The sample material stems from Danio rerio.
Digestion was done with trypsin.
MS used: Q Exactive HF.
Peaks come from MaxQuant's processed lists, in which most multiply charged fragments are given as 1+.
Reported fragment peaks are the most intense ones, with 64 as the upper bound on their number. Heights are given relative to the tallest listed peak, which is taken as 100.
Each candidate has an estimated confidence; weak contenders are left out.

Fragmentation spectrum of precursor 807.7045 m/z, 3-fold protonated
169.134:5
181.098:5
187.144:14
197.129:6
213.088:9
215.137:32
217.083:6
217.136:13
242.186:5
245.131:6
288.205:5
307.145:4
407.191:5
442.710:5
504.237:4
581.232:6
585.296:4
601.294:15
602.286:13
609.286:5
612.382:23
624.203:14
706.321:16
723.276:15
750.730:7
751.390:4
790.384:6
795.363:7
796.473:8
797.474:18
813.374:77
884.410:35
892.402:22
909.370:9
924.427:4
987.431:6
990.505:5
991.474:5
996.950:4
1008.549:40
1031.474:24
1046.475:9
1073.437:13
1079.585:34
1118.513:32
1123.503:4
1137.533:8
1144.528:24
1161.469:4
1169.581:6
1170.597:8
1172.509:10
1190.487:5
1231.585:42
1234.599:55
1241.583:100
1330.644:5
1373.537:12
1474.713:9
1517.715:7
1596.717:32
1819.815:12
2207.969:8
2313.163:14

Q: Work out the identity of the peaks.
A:
- a2, 187.144
- b2-H2O, 197.129
- b2, 215.137
- y7^2, 407.191
- y8^2, 442.710
- y5, 601.294
- b6, 602.286
- y7-H2O, 795.363
- y7, 813.374
- y8, 884.410
- y19-NH3^2, 987.431
- y9, 1031.474
- y20^2, 1046.475
- b11-H2O, 1073.437
- y10, 1118.513
- b12-H2O, 1172.509
- b12, 1190.487
- y11, 1231.585
- y12, 1330.644
- y14, 1474.713
- y17, 1819.815

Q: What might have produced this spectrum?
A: LTDTGNGC(+57.02)QGSVLSFAPDHTSEK
Probability correct: 99%

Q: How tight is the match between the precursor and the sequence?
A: The calculated value is m/z 807.7044, and the resulting error is +0.1 ppm.

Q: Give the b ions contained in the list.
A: b2, b6 and b12.

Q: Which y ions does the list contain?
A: y5, y7, y8, y9, y10, y11, y12, y14, y17 and y20.

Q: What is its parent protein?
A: exo-alpha-sialidase (neu3.2, Q4V9A4), residues 272 to 294.